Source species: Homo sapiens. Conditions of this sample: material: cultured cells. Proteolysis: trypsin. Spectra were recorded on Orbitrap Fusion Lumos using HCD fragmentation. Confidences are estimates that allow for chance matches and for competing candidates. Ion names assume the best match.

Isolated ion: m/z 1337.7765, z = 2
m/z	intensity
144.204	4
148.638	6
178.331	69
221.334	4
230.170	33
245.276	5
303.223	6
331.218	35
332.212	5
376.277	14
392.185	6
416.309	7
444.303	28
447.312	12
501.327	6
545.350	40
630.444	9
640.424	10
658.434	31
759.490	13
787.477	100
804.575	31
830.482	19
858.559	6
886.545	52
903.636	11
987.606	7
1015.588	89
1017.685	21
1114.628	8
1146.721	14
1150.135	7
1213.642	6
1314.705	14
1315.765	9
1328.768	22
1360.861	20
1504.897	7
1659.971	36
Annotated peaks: 230.170 [whole tag] | 303.223 [a1+] | 331.218 [b1+] | 376.277 [y1+] | 416.309 [a2+] | 444.303 [b2+] | 447.312 [y2+] | 545.350 [b3+] | 630.444 [a4+] | 640.424 [b4-H2O+] | 658.434 [b4+] | 787.477 [b5+] | 804.575 [y3+] | 830.482 [y11++] | 886.545 [b6+] | 903.636 [y4+] | 1015.588 [b7+] | 1017.685 [y5+] | 1114.628 [b16++] | 1146.721 [y6+] | 1150.135 [b17++] | 1314.705 [b10+] | 1328.768 [precursor-H2O++] | 1360.861 [y8+] | 1659.971 [y11+]
Suggested sequence: [TMT6plex]-TITLEVEPSDTIENVK[TMT6plex]AK[TMT6plex]
Certainty: very strong, 99%
Mods: a TMT 6/10/11-plex tag on the N-terminus, a TMT 6/10/11-plex tag on K16 and a TMT 6/10/11-plex tag on K18
Monoisotopic mass: 2673.5409 Da
Error: -0.9 ppm
Explained intensity: 81%
Bond coverage: 14 of 17
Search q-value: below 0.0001
Precursor neutral mass: 2673.538 Da
Residues the ladder does not order: P8-D10, T11-I12